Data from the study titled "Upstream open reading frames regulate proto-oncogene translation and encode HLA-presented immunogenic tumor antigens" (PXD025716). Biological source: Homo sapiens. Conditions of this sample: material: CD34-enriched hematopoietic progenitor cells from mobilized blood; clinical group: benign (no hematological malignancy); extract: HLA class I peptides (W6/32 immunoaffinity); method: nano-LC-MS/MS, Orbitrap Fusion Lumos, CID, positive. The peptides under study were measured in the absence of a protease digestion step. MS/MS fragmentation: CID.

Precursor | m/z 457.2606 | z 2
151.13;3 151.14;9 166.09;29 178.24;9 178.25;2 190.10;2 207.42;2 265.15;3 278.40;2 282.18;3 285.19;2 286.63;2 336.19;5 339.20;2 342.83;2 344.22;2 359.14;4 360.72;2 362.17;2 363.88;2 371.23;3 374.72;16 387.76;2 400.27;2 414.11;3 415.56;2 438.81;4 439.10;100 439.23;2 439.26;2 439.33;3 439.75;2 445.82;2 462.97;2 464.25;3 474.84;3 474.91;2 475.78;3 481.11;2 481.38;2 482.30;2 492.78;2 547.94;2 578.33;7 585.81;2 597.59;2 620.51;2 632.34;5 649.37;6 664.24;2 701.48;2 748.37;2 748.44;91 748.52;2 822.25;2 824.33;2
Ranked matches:
- APLPAQAVF, 99%
Modified residues: none
Formula: C44H68N10O11
Monoisotopic mass: 912.5069 Da
Mass error: -0.3 ppm
Taxon: Homo sapiens
Stretches of unproven order: A1-L3, P4-A5
Peak identities:
- 166.09: y1
- 265.15: y2
- 282.18: b3
- 336.19: y3
- 464.25: y4
- 578.33: b6
- 632.34: y6
- 649.37: b7
- 748.44: b8